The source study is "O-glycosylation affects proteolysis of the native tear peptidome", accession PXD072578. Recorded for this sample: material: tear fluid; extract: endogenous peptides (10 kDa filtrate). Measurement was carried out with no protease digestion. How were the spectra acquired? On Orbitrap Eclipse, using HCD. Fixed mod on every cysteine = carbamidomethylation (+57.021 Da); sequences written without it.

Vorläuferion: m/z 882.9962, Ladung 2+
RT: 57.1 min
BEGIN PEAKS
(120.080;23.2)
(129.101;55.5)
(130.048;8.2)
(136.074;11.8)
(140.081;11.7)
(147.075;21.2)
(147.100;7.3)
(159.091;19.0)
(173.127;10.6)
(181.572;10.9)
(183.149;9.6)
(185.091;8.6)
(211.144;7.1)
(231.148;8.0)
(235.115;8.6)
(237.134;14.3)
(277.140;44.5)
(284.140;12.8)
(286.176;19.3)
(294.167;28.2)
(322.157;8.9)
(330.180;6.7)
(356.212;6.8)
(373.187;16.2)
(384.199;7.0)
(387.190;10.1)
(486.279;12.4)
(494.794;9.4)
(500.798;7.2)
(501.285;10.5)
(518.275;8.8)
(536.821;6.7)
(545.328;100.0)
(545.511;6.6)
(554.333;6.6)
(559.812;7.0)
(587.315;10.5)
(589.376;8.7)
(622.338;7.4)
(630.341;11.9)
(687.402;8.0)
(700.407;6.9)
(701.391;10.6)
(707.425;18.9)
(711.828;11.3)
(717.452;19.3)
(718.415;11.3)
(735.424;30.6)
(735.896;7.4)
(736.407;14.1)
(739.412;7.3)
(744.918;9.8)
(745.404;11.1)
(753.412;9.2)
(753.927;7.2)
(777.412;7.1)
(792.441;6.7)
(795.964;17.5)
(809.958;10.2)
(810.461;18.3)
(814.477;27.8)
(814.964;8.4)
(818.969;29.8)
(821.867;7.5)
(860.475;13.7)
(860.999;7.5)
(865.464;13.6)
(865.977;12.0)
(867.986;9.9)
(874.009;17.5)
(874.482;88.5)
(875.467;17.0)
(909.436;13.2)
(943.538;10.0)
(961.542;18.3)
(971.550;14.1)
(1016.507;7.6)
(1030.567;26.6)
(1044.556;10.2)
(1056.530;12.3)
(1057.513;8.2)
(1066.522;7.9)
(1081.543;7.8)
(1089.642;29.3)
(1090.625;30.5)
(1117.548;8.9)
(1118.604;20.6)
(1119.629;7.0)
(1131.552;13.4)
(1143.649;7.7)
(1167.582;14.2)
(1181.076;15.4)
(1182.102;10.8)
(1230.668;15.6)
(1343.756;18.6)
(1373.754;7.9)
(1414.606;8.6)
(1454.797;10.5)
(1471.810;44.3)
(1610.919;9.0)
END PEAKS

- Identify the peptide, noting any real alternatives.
  HRQLSLPRFPSVSLQ
Reliability: confident, 99%

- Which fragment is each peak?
  147.08 is y1, 630.34 is y6, 777.41 is y7, 1030.57 is y9, 1143.65 is y10, 1230.67 is y11, 1343.76 is y12, 1471.81 is y13, 736.41 is y13(2+), 814.48 is y14(2+), 294.17 is b2, 622.34 is b5, 735.42 is b6, 494.79 is b8(2+), 753.41 is b13(2+), 809.96 is b14(2+), 130.05 is y1-NH3, 1454.80 is y13-NH3, 1610.92 is y14-NH3, 277.14 is b2-NH3, 518.28 is b4-NH3, 971.55 is b8-NH3, 486.28 is b8-NH3(2+), 1118.60 is b9-NH3, 559.81 is b9-NH3(2+), 701.39 is b12-NH3(2+), 744.92 is b13-NH3(2+), 707.43 is a6, 874.01 is parent-H2O(2+), 874.48 is parent-NH3(2+), 120.08 is imm(F), 810.46 is b14(2+) M+1

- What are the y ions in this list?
  y1, y6, y7, y9, y10, y11, y12, y13 and y14.

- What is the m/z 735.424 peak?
  The identity of the m/z 735.424 peak is b6: the first 6 residues (HRQLSL), charge 1+.